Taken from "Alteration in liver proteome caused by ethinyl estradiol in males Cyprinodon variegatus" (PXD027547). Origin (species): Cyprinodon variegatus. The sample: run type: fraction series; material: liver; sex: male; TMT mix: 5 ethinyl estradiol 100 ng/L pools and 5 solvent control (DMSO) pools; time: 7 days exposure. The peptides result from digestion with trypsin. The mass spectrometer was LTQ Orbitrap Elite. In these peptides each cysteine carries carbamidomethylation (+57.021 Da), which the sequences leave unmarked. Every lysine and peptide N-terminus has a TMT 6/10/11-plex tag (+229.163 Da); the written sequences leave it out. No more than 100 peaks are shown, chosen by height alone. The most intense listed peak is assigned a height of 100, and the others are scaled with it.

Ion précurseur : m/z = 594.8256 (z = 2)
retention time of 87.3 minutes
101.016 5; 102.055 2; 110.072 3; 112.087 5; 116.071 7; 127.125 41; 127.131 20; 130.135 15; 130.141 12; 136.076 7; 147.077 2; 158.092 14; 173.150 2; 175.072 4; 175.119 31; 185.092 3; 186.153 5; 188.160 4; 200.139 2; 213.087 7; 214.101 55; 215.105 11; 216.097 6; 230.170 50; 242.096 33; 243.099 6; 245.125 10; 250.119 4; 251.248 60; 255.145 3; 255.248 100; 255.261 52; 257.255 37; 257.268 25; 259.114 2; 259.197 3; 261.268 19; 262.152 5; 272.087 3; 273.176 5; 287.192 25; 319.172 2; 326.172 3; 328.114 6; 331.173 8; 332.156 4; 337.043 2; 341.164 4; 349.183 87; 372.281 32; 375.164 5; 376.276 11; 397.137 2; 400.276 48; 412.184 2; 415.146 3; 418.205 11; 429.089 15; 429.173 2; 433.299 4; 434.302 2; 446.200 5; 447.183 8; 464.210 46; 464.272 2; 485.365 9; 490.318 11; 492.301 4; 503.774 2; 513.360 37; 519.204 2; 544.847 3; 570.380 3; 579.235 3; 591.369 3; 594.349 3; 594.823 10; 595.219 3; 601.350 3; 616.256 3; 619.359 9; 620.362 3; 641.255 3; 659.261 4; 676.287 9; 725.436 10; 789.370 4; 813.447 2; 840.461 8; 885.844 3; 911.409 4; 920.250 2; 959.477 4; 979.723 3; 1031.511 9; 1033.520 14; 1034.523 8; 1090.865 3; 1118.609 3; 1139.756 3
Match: GLLPDN[+0.9840]SSR, probability 0.99
Molecular formula: C47[13C]4H86N13[15N]O18 | Error: +1.5 ppm | Share of listed intensity explained: 47% | Backbone bonds with an ion: 8 of 8 | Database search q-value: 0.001 | Organism: Cyprinodon variegatus
Annotated peaks: 112.087 is imm(R-NH3), 127.125 is tag reporter, 127.131 is tag reporter, 130.135 is tag reporter, 130.141 is tag reporter, 158.092 is y1-NH3, 175.119 is y1, 230.170 is whole tag, 245.125 is y2-NH3, 259.197 is a1, 262.152 is y2, 287.192 is b1, 326.172 is int. LPD, 328.114 is int. PDN[+0.9840], 331.173 is y3-H2O, 332.156 is y3-NH3, 349.183 is y3, 372.281 is a2, 400.276 is b2, 415.146 is int. PDN[+0.9840]S, 446.200 is y4-H2O, 447.183 is y4-NH3, 464.210 is y4, 485.365 is a3, 513.360 is b3, 579.235 is y5, 594.823 is precursor²⁺, 659.261 is y6-NH3, 676.287 is y6, 725.436 is b5, 789.370 is y7, 840.461 is b6